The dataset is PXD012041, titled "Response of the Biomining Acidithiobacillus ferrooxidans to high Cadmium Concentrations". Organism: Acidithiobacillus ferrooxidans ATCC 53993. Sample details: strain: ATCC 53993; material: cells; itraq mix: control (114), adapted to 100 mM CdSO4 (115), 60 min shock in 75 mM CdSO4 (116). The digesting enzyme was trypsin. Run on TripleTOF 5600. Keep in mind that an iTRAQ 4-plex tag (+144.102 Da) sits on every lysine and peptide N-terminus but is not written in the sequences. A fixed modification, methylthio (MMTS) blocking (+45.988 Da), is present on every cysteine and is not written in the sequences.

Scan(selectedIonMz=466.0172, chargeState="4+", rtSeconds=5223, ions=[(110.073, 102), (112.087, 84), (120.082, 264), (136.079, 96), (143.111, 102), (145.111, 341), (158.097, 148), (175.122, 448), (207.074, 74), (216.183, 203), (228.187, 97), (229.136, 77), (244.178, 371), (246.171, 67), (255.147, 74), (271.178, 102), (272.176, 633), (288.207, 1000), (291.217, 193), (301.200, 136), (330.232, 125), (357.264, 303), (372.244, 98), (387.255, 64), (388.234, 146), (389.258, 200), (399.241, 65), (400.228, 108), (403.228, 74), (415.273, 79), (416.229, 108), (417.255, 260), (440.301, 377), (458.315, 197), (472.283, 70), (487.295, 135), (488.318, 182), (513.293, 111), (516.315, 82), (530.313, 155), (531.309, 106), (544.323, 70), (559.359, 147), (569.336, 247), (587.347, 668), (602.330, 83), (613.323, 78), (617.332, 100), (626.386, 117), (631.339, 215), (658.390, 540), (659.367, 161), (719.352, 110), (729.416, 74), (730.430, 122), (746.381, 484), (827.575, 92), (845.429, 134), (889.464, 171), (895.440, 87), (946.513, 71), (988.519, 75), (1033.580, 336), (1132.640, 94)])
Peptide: VLTEAAVSGKVDDLR
Match confidence: 99%
Next best: -
Modified residues: only the fixed ones
Elemental formula: C75[13C]6H141N21[15N]2O26
Calculated monoisotopic mass: 1860.0560 Da
Precursor mass error: -8.8 ppm
Share of listed intensity explained: 49%
Bonds covered: 11 of 14
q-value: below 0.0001
Protein match: DNA-directed RNA polymerase subunit beta' (rpoC, A0A179B8W5)
Organism: Acidithiobacillus ferrooxidans
Stretches of unproven order: S8-K10, V11-D12
Fragment annotation:
112.087 → imm R-NH3
145.111 → cleaved tag
175.122 → y1
216.183 → a1
244.178 → b1
271.178 → y2-NH3
288.207 → y2
357.264 → b2
403.228 → y3
440.301 → b3-H2O
458.315 → b3
544.323 → GKVD internal
559.359 → a4
569.336 → b4-H2O
587.347 → b4
602.330 → KVDD internal
617.332 → y5
658.390 → b5
729.416 → b6
1033.580 → y8
1132.640 → y9